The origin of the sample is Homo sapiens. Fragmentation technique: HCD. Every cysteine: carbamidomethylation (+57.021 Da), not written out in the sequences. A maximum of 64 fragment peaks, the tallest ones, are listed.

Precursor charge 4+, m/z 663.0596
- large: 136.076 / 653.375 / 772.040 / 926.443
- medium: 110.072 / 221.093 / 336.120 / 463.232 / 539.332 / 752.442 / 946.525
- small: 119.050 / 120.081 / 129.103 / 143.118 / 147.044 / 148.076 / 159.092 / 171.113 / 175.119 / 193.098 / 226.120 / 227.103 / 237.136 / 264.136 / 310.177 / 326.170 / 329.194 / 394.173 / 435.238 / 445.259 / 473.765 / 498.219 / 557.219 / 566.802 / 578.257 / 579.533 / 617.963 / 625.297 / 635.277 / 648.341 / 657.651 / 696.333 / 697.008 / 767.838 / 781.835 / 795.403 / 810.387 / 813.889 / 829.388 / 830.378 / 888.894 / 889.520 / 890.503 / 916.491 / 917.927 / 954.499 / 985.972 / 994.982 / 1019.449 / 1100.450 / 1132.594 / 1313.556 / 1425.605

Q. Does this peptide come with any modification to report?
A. No.

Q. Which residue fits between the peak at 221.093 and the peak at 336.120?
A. The gap comes to 115.027. The residue that fits is aspartate (D), residue mass 115.027.

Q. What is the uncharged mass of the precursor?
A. Mass (neutral) 2648.209 Da, computed as (m/z − 1.00728) × 4.

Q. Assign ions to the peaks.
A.
110.07 immonium H
136.08 immonium Y
143.12 int. IG-CO
159.09 immonium W
171.11 int. IG
175.12 y1+
193.10 a2+
221.09 b2+
226.12 int. PQ
227.10 int. PE
237.14 int. VH
326.17 int. PEV
329.19 y3+
336.12 b3+
445.26 y8++
463.23 int. PEVH
473.77 y9++
539.33 y5+
557.22 int. PQSED
566.80 y10++
617.96 y16+++
648.34 y11++
653.38 y6+
752.44 y7+
772.04 y20+++
810.39 y21+++
813.89 y14++
829.39 y22+++
917.93 y16-NH3++
926.44 y16++
946.53 y9+
985.97 y17-H2O++
994.98 y17++
1132.59 y10+

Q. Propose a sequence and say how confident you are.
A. YGDPEVHPQSEDYWGHVNPIGPR
Assignment confidence: very strong, 99%
Close rivals: none found

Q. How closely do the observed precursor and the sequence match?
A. Since the calculated m/z is 663.0584, the error works out to +1.8 ppm.